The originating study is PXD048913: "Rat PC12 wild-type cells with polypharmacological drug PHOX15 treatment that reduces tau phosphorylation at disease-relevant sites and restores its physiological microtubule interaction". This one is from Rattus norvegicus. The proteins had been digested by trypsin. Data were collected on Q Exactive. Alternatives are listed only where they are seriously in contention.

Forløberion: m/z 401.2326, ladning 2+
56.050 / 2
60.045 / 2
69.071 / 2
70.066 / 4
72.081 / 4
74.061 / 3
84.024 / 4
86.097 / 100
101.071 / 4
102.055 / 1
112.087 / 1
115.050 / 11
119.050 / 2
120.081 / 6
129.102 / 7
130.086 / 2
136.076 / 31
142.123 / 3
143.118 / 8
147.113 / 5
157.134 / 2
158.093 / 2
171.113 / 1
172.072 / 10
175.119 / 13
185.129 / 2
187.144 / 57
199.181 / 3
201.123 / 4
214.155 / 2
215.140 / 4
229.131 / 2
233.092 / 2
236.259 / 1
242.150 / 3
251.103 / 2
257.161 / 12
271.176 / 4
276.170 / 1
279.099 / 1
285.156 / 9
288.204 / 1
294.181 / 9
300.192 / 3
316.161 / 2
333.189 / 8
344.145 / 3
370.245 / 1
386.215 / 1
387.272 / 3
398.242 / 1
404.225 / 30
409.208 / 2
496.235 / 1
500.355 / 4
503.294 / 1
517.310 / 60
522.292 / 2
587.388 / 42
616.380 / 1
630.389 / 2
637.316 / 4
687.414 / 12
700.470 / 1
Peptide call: GLNLQTR (confidence 90%)
Mods: none; Calculated mass: 800.4505 Da; Explained intensity: 48%; Bond coverage: 5 of 6; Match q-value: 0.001; Measured neutral mass: 800.451 Da; Order not shown by the fragments: G1-L2
Fragment matches: 175.119 [y1] | 276.170 [y2] | 404.225 [y3] | 517.310 [y4] | 171.113 [b2] | 285.156 [b3] | 398.242 [b4] | 158.093 [y1-NH3] | 386.215 [y3-H2O] | 143.118 [a2] | 257.161 [a3] | 370.245 [a4] | 214.155 [internal-LQ-CO] | 242.150 [internal-LQ] | 74.061 [immonium T] | 86.097 [immonium L/I] | 101.071 [immonium Q] | 112.087 [immonium R-NH3]